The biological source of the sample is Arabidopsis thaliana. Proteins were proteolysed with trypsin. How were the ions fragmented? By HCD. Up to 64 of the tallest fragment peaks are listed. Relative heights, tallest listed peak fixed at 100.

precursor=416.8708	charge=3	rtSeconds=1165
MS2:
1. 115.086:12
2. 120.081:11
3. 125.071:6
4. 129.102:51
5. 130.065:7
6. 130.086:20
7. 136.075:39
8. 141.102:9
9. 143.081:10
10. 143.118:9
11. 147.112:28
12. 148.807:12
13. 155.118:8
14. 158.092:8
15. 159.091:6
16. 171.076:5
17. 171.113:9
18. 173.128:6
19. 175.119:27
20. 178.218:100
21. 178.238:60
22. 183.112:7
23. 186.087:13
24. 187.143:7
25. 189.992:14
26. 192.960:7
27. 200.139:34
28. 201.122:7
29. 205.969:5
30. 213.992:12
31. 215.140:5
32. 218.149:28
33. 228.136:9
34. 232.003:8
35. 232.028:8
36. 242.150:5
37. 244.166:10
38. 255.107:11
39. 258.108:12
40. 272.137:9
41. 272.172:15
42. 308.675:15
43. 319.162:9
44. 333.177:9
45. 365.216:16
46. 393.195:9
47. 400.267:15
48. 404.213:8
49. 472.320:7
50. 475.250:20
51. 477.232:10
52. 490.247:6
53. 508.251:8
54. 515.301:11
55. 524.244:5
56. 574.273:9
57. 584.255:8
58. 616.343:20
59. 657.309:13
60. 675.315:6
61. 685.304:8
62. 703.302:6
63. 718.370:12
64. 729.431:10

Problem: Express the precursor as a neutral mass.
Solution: That works out to 1247.591 Da: (m/z − 1.00728) × 3.

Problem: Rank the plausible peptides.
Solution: DRWGSTAAADAK
Match probability: 99%
Lower-ranked matches: none

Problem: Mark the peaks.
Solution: {"147.112": "y1+", "218.149": "y2+", "333.177": "y3+", "404.213": "y4+", "475.250": "y5+", "272.137": "b2+", "129.102": "y1-H2O+", "130.086": "y1-NH3+", "200.139": "y2-H2O+", "201.122": "y2-NH3+", "255.107": "b2-NH3+", "584.255": "b5-H2O+", "685.304": "b6-H2O+", "159.091": "Imm-W"}